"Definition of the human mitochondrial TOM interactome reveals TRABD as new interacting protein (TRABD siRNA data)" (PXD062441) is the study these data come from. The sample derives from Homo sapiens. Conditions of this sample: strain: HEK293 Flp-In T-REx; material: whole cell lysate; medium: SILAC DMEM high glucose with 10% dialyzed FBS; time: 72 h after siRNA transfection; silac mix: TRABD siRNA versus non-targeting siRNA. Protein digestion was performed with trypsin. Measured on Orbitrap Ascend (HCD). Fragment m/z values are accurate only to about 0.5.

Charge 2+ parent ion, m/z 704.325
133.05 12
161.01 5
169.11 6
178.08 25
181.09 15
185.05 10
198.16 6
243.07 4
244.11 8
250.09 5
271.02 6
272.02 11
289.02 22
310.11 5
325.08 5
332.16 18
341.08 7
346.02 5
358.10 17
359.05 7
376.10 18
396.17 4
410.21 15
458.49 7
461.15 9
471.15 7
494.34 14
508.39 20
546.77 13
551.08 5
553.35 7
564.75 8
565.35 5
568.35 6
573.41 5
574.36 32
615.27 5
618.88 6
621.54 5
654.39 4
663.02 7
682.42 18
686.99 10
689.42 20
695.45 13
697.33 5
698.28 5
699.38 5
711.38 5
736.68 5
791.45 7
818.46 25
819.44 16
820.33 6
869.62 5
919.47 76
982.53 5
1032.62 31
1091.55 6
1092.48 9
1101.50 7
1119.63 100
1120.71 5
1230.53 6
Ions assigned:
* 133.05 = a1
* 185.05 = y1
* 271.02 = b2-H2O
* 272.02 = b2-NH3
* 289.02 = b2
* 332.16 = y2
* 358.10 = b3-H2O
* 376.10 = b3
* 461.15 = y3 or a4
* 471.15 = b4-H2O
* 573.41 = b5-NH3
* 574.36 = y4
* 689.42 = y5
* 695.45 = precursor-H2O++
* 818.46 = y6
* 819.44 = y6 iso1
* 919.47 = y7
* 1032.62 = y8
* 1101.50 = y9-H2O
* 1119.63 = y9
* 1120.71 = y9 iso1
* 1230.53 = y10-NH3
Rank 1: C(+57.02)QSLTEDLEFR(+10.01) 99%
Molecular formula: C52[13C]6H92N12[15N]4O22S
Intensity explained: 59%
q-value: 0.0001
Protein's organism: Homo sapiens
Precursor neutral mass: 1406.635 Da
Residues the ladder does not order: C1-Q2, L8-E9